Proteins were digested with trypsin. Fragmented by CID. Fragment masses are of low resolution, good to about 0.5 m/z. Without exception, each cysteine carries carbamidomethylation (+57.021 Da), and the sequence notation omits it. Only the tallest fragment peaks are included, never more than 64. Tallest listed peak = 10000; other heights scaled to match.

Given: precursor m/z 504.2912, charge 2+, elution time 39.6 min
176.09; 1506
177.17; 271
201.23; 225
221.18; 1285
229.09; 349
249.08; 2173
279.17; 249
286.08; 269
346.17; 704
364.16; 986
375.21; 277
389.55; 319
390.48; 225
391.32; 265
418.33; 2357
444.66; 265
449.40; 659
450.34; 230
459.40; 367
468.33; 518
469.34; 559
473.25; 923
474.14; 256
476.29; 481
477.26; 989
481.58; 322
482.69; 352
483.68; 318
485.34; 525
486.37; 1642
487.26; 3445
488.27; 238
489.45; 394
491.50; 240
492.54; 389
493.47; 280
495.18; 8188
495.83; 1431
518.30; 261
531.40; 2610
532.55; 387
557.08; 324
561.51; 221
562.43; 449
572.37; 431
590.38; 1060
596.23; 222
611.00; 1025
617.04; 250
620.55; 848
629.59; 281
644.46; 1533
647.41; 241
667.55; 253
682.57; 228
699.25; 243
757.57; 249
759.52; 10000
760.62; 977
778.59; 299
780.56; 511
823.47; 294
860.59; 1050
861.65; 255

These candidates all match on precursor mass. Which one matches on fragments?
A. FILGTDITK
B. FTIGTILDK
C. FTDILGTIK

C

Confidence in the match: 99%
Ions assigned: 221.18 (a2); 249.08 (b2); 346.17 (b3-H2O); 364.16 (b3); 418.33 (y4); 477.26 (b4); 495.18 (precursor-H2O²⁺); 531.40 (y5); 532.55 (y5 M+1); 572.37 (b5-H2O); 590.38 (b5); 644.46 (y6); 647.41 (b6); 759.52 (y7); 760.62 (y7 M+1); 860.59 (y8)